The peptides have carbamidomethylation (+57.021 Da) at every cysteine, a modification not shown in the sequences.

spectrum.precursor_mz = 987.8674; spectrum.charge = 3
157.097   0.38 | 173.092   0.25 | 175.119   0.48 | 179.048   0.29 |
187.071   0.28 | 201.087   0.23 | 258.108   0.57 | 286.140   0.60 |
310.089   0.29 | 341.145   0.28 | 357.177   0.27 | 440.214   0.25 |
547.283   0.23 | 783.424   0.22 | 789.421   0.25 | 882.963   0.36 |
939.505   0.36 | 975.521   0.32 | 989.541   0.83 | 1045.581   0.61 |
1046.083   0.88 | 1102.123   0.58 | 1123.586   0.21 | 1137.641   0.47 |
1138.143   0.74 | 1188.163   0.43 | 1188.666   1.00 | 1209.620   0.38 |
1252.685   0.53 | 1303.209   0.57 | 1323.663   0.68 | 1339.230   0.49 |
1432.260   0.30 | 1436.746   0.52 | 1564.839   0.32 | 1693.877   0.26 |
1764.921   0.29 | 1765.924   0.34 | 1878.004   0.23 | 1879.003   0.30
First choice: VGEATETALIVLAEKLNSFSVNKSGLDR (prob. 99%)
Molecular formula: C129H217N35O44
Error: -0.5 ppm
Explained intensity: 83%
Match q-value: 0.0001
From protein: Calcium-transporting ATPase sarcoplasmic/endoplasmic reticulum type (SERCA, P22700)
Location: 437-464
Taxon: Drosophila melanogaster
Measured neutral mass: 2960.580 Da
Residues the ladder does not order: V1-G2, I10-V11, S18-F19, S20-V21, N22-K23, S24-D27
Explained peaks: 157.097 b2, 173.092 internal AT, 175.119 y1, 187.071 internal GE, 201.087 internal EA, 258.108 internal GEA, 286.140 b3, 357.177 b4, 440.214 b5-H2O, 547.283 y5, 789.421 y7, 882.963 y16 2+, 939.505 y17 2+, 975.521 y9, 1045.581 y19 2+, 1046.083 y19 2+ isotope, 1102.123 y20 2+, 1137.641 y21 2+, 1138.143 y21 2+ isotope, 1188.163 y22 2+, 1188.666 y22 2+ isotope, 1209.620 y11, 1252.685 y23 2+, 1303.209 y24 2+, 1323.663 y12, 1436.746 y13, 1564.839 y14, 1693.877 y15, 1764.921 y16, 1765.924 y16 isotope, 1878.004 y17, 1879.003 y17 isotope

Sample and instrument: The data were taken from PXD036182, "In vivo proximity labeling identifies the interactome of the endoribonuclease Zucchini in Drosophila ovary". The material is from Drosophila melanogaster. Sample details: material: ovary; genotype: transgenic Zucchini-TurboID; treatment: bait: Zucchini-TurboID; extract: streptavidin-enriched biotinylated peptides. Digestion protease: trypsin. The peptide ions were fragmented by HCD; the mass spectrometer was Orbitrap Eclipse.